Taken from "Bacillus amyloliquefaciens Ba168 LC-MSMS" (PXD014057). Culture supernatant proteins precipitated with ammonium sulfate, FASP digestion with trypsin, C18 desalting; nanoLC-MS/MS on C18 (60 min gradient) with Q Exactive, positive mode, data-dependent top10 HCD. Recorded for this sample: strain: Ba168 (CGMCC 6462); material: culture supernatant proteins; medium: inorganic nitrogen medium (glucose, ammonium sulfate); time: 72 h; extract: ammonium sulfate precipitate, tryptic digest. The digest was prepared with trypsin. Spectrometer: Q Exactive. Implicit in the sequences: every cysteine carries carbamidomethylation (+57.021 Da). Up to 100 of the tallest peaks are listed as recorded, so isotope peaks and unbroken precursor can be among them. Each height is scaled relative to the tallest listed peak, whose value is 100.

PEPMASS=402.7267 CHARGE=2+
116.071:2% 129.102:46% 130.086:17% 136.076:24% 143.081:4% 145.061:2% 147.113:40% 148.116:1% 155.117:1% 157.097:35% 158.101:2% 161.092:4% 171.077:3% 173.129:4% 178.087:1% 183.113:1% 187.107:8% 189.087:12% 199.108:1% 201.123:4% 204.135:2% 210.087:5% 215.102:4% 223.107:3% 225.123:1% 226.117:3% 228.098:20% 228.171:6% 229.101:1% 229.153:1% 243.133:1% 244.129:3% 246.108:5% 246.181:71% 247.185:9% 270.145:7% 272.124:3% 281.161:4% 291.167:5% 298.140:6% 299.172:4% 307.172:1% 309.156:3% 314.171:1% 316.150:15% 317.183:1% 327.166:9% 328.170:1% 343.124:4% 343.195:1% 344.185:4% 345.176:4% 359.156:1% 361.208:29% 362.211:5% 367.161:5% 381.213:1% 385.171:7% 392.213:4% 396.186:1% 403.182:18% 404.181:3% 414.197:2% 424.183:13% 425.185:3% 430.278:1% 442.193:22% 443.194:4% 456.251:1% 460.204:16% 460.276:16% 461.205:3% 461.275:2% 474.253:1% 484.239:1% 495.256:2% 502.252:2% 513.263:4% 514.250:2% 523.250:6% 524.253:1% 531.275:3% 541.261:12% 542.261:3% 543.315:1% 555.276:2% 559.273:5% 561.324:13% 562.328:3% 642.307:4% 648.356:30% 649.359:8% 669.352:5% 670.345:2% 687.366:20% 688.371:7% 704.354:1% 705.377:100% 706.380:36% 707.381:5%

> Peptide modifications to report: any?
Nope.

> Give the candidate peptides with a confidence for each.
VGSTVDVK
How sure: 0.99

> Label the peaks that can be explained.
147.113	y1 +K
246.181	y2 +V
361.208	y3 +D
460.276	y4 +V
561.324	y5 +T
648.356	y6 +S
705.377	y7 +G
157.097	b2 +VG
244.129	b3 +S
345.176	b4 +T
559.273	b6 +VD
130.086	y1-NH3
228.171	y2-H2O
229.153	y2-NH3
343.195	y3-H2O
344.185	y3-NH3
543.315	y5-H2O
687.366	y7-H2O
226.117	b3-H2O
327.166	b4-H2O
541.261	b6-H2O
129.102	a2
317.183	a4
531.275	a6
145.061	internal GS
161.092	internal ST-CO
171.077	internal ST-H2O
173.129	internal TV-CO
183.113	internal TV-H2O
187.107	internal VD-CO
189.087	internal ST
201.123	internal TV
215.102	internal VD
228.098	internal GST-H2O
246.108	internal GST
298.140	internal TVD-H2O
314.171	internal VDV
316.150	internal TVD
403.182	internal STVD
148.116	y1 iso1
158.101	b2 iso1
229.101	internal GST-H2O iso1
247.185	y2 iso1
328.170	b4-H2O iso1
362.211	y3 iso1
404.181	internal STVD iso1
461.275	y4 iso1
542.261	b6-H2O iso1
562.328	y5 iso1
649.359	y6 iso1
688.371	y7-H2O iso1
706.380	y7 iso1
707.381	y7 iso2

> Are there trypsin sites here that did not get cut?
Count: 0.

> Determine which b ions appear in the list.
b2, b3, b4 and b6.

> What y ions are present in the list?
y1, y2, y3, y4, y5, y6 and y7.